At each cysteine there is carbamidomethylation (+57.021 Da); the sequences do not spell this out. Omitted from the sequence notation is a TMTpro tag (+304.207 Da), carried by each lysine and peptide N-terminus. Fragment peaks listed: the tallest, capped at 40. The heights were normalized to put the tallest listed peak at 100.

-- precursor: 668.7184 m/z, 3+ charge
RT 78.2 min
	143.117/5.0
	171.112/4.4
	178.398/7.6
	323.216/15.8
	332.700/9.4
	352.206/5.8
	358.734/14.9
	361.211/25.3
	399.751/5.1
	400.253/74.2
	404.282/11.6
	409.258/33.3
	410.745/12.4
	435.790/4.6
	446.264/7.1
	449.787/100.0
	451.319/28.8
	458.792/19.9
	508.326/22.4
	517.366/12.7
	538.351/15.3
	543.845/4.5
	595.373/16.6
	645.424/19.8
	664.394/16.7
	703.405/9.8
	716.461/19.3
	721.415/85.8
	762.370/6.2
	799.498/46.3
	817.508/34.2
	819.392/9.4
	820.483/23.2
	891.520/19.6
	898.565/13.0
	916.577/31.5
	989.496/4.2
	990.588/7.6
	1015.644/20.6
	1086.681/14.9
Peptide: VLQATVVAVGS(+79.97)GSK
Conf.: 0.99
Modifications: phosphorylation on S11 | Chemical formula: C73[13C]14H153N18[15N]4O28P | Monoisotopic mass: 2003.1313 Da | Explained intensity: 62% | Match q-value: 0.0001
Fragment annotation: 721.42 -> y5-H3PO4, 799.50 -> b5-H2O, 817.51 -> b5, 916.58 -> b6, 451.32 -> y1, 361.21 -> y5-H3PO4^2, 820.48 -> y6-H3PO4, 1015.64 -> b7, 645.42 -> b3, 891.52 -> y7-H3PO4, 716.46 -> b4, 664.39 -> y4-H3PO4, 595.37 -> y3, 538.35 -> y2, 1086.68 -> b8, 898.57 -> b6-H2O, 517.37 -> b2, 410.75 -> y6-H3PO4^2, 404.28 -> b1, 332.70 -> y4-H3PO4^2, 819.39 -> y5, 990.59 -> y8-H3PO4, 446.26 -> y7-H3PO4^2, 762.37 -> y4, 143.12 -> int VA-CO, 171.11 -> int VA, 989.50 -> y7

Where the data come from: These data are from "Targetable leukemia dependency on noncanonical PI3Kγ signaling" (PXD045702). Origin (species): Homo sapiens. The study examines the dependency of acute leukemia cells on noncanonical PI3Kγ signaling, including PAK1 as a substrate, and the effects of the PI3Kγ inhibitor eganelisib. These runs are two injections of one TMTpro-18plex multiplexed phosphopeptide-enriched sample, so the conditions are mixed within each run. Urea lysis, reduction/alkylation, LysC/trypsin digestion, TMTpro-18plex labelling, Fe-NTA phosphopeptide enrichment (mini-phos), StageTip desalting; nanoLC on Accucore C18 column, Orbitrap Fusion Lumos with FAIMSpro, high-resolution MS2. The proteins were cleaved with trypsin. Instrument: Orbitrap Fusion Lumos, HCD.